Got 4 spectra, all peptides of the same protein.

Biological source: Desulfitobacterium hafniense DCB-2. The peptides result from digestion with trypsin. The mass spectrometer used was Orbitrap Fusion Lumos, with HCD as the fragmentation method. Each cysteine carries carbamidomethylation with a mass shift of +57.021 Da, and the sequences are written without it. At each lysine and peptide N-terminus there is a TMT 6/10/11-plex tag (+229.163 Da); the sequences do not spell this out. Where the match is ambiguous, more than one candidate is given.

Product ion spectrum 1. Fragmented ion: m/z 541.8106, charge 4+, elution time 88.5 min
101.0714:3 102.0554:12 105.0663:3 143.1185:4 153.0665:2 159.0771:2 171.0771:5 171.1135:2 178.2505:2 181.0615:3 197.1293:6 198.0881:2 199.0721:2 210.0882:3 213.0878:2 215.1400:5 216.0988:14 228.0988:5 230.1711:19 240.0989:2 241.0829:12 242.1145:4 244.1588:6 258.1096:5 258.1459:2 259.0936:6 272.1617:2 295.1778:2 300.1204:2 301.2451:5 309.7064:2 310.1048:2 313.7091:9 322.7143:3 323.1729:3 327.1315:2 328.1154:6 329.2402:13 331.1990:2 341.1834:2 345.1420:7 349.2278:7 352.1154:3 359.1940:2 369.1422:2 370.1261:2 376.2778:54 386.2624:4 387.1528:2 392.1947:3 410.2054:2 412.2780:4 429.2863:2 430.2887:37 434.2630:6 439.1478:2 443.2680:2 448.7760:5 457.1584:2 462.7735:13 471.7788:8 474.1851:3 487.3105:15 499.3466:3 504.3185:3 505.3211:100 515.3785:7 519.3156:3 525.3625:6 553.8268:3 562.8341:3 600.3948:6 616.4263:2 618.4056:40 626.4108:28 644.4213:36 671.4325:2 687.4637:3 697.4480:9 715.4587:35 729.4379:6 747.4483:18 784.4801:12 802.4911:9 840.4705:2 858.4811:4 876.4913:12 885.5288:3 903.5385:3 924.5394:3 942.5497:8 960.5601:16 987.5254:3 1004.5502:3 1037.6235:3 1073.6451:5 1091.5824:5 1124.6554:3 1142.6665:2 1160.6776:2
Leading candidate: VTITASTGLSQEEIEK (confident)
What each peak is:
505.32	y2
376.28	y1
618.41	y3
430.29	b2
644.42	b4
715.46	b5
626.41	b4-18
230.17	intact tag
747.45	y4
960.56	b8
487.31	y2-18
216.10	int(SQ)
329.24	b1
784.48	b6-18
102.06	imm E
876.49	y5
241.08	int(EE-18)
802.49	b6
697.45	b5-18
942.55	b8-18
515.38	a3
345.14	int(SQE)
600.39	y3-18
244.16	y2-18^2
729.44	y4-18
197.13	int(TI-18)
259.09	int(EE)
525.36	b3-18
1091.58	y7
1073.65	b9
258.11	int(QE)
215.14	int(TI)
301.25	a1
143.12	int(GL-28)
412.28	b2-18
858.48	y5-18
885.53	b7-18
101.07	imm Q
903.54	b7
987.53	y6-17
687.46	a5
1004.55	y6
474.19	int(SQEE)
1160.68	b10
240.10	int(QE-18)
159.08	int(AS)
198.09	int(SQ-18)
387.15	int(QEE)
258.15	int(GLS)
1142.67	b10-18
616.43	a4
171.11	int(GL)
369.14	int(QEE-18)
309.71	y3^2
359.19	int(STGL)
272.16	int(TGL)
327.13	int(SQE-18)

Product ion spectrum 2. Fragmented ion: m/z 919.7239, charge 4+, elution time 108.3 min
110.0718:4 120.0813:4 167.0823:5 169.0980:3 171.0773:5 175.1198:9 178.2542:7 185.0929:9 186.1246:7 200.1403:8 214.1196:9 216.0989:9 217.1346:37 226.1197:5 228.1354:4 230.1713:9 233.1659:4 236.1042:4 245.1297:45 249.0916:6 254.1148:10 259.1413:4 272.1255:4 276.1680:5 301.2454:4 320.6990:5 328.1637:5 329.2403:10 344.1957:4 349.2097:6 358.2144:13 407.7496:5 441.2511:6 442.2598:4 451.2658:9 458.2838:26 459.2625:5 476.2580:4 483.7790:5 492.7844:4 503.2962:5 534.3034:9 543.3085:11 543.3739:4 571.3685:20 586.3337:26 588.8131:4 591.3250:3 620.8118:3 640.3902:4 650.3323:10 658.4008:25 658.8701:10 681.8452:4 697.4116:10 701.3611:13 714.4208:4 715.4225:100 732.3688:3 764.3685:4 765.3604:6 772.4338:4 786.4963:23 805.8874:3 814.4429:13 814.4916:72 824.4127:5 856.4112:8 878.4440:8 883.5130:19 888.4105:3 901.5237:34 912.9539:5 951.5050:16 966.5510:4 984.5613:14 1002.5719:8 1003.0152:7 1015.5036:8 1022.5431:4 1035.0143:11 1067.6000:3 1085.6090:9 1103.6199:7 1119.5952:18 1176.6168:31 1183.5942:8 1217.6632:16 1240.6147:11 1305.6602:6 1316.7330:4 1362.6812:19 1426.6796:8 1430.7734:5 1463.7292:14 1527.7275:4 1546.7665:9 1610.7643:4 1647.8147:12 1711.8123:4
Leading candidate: VELSGVSTTNVNLPFITM(ox)TGEGPAHLDM(ox)NITR (confident)
What each peak is:
715.42	b5
814.49	b6
245.13	int(PF)
217.13	int(PF-28)
901.52	b7
1176.62	y11-64
586.33	y5-64
458.28	b2
658.40	b4
786.50	a6
571.37	b3
883.51	b7-18
1362.68	y13-64
1119.60	y10-64
951.51	y8-64
1217.66	b10
984.56	b8-18
1463.73	y14-64
358.21	int(LPF)
701.36	y6-64
814.44	y7-64
1240.61	y11
650.33	y5
697.41	b5-18
329.24	b1
216.10	int(TN)
1085.61	b9-18
175.12	y1
230.17	intact tag
214.12	int(NV)
1002.57	b8
878.44	y7
856.41	y16-64^2
200.14	int(NL-28)
1426.68	y13
1183.59	y10
1015.50	y8
186.12	y3-18^2
1103.62	b9
441.25	int(NVNL)
1305.66	y12-64
249.09	int(TM(ox))
765.36	y6
276.17	y2
226.12	int(GPA)
1430.77	b12
328.16	int(NVN)
503.30	y4
459.26	int(PFIT)
1711.81	y16-64
588.81	y11-64^2
543.37	a3
764.37	y14^2
1316.73	b11
1022.54	y9-64
301.25	a1
228.14	int(NL)
120.08	imm F
640.39	b4-18
110.07	imm H
1610.76	y15-64
259.14	y2-17
1527.73	y14
732.37	y14-64^2
169.10	int(PA)
888.41	y16^2
620.81	y11^2

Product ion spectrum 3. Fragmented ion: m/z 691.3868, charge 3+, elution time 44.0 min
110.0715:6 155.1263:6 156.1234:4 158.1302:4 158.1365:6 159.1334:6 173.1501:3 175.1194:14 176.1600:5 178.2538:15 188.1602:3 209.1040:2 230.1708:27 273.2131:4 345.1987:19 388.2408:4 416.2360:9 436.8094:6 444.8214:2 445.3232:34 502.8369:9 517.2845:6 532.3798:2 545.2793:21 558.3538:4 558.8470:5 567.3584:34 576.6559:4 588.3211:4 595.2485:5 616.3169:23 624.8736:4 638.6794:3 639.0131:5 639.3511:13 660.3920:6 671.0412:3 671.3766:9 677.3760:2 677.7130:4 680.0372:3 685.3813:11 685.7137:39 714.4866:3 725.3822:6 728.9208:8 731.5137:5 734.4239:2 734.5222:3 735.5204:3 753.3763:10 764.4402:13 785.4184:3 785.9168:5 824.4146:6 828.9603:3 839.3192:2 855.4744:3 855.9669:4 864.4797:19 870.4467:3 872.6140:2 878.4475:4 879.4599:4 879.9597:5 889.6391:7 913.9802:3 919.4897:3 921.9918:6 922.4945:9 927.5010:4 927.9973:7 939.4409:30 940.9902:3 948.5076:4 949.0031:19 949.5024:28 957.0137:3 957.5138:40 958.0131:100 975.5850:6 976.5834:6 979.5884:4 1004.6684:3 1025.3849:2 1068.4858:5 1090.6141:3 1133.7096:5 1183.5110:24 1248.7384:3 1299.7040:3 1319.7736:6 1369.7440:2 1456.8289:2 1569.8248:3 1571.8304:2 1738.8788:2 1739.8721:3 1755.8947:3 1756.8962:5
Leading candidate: DAEAHADEDKKR (confident)
What each peak is:
685.71	precursor-17^3
445.32	y3^2
567.36	y5^2
939.44	b7
230.17	intact tag
1183.51	b9
616.32	b4
545.28	b3
864.48	y11^2
345.20	b1
175.12	y1
764.44	y9^2
685.38	precursor-18^3
753.38	b5
502.84	y4^2
416.24	b2
728.92	y8^2
889.64	y3
1319.77	y7
824.41	b6
725.38	a5
436.81	y3-17^2
110.07	imm H
517.28	a3
660.39	y7^2
1068.49	b8
1133.71	y5
558.85	y5-17^2
624.87	y6^2
388.24	a2
855.97	y11-17^2
588.32	a4
576.66	y11^3
558.35	y5-18^2
855.47	y11-18^2
1004.67	y4
828.96	y10^2
1248.74	y6
532.38	y2
872.61	y3-17
1456.83	y8
209.10	int(AH)

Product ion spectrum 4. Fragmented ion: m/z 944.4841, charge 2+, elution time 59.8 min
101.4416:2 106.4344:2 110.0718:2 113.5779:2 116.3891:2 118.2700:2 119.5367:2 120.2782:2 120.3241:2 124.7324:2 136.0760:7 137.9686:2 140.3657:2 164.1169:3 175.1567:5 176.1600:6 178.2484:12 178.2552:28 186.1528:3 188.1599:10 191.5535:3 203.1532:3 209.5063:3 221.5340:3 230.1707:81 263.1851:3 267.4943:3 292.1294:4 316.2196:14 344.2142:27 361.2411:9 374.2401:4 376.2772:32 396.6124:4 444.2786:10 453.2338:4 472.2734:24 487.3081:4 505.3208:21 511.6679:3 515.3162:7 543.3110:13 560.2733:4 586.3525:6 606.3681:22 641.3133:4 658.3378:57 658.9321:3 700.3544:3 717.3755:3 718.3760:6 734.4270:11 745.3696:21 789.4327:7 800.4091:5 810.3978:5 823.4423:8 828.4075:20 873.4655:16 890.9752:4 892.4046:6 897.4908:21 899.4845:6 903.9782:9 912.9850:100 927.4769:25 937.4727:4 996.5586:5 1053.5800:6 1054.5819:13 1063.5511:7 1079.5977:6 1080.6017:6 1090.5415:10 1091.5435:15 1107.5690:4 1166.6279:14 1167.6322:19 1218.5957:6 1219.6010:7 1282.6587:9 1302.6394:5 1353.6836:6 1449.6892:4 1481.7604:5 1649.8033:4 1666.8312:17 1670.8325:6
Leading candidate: NQADSM(ox)VYQTEK (confident)
What each peak is:
230.17	intact tag
658.34	b4
376.28	y1
344.21	b1
927.48	b7-64
472.27	b2
606.37	y3
745.37	b5
505.32	y2
897.49	y5
828.41	b6-64
1167.63	y8-64 iso1
316.22	a1
1166.63	y8-64
543.31	b3
734.43	y4
1090.54	b8-64
444.28	a2
136.08	imm Y
515.32	a3
1219.60	b9-64 iso1
1218.60	b9-64
892.40	b6
1080.60	y7-64 iso1
1079.60	y7-64
996.56	y6
487.31	y2-18
641.31	b4-17
717.38	a5

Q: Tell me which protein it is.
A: Chaperone protein DnaK (dnaK, B8FUN4).

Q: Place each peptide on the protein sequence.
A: VELSGVSTTNVNLPFITMTGEGPAHLDMNITR (242-273), VTITASTGLSQEEIEK (470-485), DAEAHADEDKKR (489-500), NQADSMVYQTEK (508-519).

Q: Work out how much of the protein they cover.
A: They cover 72 of 614 residues (12%).